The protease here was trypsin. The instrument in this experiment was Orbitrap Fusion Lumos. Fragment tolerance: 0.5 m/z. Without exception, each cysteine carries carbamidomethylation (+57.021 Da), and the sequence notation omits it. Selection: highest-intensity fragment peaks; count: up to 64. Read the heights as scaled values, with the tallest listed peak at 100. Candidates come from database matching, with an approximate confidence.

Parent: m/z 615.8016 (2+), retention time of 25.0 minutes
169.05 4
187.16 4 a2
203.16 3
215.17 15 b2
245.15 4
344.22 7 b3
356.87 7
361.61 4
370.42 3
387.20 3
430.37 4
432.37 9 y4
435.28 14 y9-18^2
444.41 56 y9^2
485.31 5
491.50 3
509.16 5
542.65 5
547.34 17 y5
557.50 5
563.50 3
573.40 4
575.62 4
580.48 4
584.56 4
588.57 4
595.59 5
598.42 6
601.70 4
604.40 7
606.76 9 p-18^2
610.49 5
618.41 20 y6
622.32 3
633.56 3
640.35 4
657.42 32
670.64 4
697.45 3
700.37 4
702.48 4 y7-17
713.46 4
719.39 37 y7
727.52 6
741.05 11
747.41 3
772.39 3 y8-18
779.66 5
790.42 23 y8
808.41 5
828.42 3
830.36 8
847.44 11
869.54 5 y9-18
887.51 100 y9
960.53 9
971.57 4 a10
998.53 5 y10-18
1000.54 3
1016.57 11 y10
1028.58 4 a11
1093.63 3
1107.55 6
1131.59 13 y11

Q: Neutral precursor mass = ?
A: With 1.00728 as the proton mass, (m/z − 1.00728) × 2 = 1229.589 Da.

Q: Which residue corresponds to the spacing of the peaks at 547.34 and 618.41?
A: Measured gap 71.07 versus residue mass 71.04: a match to alanine (A).

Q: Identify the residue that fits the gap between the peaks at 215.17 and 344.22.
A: The interval measures 129.05 and matches glutamate (E), residue mass 129.04.

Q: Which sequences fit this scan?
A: VDEPATADSLGR
Probability: 99%

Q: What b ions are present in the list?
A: b2 and b3.

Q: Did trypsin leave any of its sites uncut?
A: None.

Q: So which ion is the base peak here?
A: You are looking at y9 at m/z 887.51, which corresponds to the last 9 residues (PATADSLGR), charge 1+.